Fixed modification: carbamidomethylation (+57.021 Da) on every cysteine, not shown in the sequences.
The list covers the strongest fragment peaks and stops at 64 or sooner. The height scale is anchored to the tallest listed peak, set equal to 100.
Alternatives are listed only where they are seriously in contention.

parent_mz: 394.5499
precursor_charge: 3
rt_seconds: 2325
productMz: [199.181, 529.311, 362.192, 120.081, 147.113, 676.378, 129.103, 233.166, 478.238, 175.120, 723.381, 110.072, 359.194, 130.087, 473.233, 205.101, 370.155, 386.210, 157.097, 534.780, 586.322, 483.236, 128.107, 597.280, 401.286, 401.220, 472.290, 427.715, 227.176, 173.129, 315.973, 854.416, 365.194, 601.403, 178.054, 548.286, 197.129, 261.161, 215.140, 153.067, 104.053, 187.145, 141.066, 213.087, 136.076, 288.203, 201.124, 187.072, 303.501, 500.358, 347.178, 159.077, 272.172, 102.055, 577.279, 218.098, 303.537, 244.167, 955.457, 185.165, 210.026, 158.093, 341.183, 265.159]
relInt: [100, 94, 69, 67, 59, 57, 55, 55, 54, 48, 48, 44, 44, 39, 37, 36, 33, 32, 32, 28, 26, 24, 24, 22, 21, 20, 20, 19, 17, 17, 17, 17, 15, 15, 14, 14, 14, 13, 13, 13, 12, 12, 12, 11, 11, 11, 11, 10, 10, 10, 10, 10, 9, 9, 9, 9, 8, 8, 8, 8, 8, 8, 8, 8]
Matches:
- IITMHINPDK (prob. 99%)
Modified residues: none
Molecular formula: C52H88N14O15S
Precursor mass error: +0.4 ppm
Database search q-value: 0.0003
Source protein: Polyribonucleotide nucleotidyltransferase (pnp, A0ABT6TIN8)
Residues: 554-563
Ions assigned:
ion	m/z
Imm-M	104.053
Imm-H	110.072
y1-H2O	129.103
y1-NH3	130.087
y1	147.113
a2	199.181
b2	227.176
y3-H2O	341.183
y3	359.194
y6^2+	362.192
HIN internal	365.194
TMH internal	370.155
y7^2+	427.715
y4	473.233
y8^2+	478.238
ITMH internal	483.236
y9^2+	534.780
y5	586.322
y6	723.381
y7	854.416
y8	955.457

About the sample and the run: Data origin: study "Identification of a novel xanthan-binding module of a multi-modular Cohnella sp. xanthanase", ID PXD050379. Species of origin: Cohnella sp. A xanthan-degrading Cohnella sp. isolate from spoiled food thickener was grown on LB, glucose mineral medium or xanthan mineral medium. Culture supernatant secretomes (three biological replicates per medium) were compared by label-free proteomics to find xanthan-induced enzymes, leading to the xanthanase CspXan9 and its novel CBM66 xanthan-binding module. Culture supernatants in LDS buffer, short NuPAGE run, in-gel trypsin digestion; nanoLC C18 110 min gradient on Q Exactive HF-X, positive DDA HCD; MaxQuant LFQ. Recorded for this sample: strain: 56 VKM B-36720; genome: JAZDQE000000000; material: culture supernatant (secretome); extract: in-gel tryptic digest. The digest was prepared with trypsin. Dissociation method: HCD.